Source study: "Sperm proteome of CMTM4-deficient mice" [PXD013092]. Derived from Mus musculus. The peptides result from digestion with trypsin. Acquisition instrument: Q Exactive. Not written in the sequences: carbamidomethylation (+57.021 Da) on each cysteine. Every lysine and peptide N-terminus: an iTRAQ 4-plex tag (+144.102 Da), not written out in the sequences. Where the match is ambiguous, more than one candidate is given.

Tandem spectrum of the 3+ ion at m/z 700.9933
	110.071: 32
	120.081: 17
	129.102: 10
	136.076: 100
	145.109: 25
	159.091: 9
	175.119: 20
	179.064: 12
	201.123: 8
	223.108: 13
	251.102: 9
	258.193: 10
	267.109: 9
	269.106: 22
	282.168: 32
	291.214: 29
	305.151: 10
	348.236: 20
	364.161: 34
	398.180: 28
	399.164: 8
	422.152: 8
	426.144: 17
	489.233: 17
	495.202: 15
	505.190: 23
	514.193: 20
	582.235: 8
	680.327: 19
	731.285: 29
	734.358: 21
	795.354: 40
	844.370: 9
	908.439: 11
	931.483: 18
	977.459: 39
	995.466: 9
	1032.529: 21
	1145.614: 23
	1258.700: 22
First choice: HPWDDISYVLPEHMSM
Probability correct: 99%
Mods: only the fixed ones
Calculated monoisotopic mass: 2099.9567 Da
Precursor error: +0.7 ppm
Backbone bonds with an ion: 8 of 15
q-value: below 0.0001
Neutral mass: 2099.958 Da
Residues the ladder does not order: P2-D4, Y8-V9, P11-E12, H13-M16
Peak annotations: y4 (505.190), y6 (731.285), y7 (844.370), b1 (282.168), b4 (680.327), b5 (795.354), b5²⁺ (398.180), b6 (908.439), b7 (995.466), b7-H2O (977.459), b7-H2O²⁺ (489.233), internal IS (201.123), internal SY-CO (223.108), internal SY (251.102), internal EH (267.109), internal HM (269.106), internal PEH (364.161), internal PWD (399.164), internal PEHM (495.202), internal PWDD (514.193), internal PEHMS (582.235), immonium H (110.071), immonium Y (136.076), immonium W (159.091), intact tag (145.109)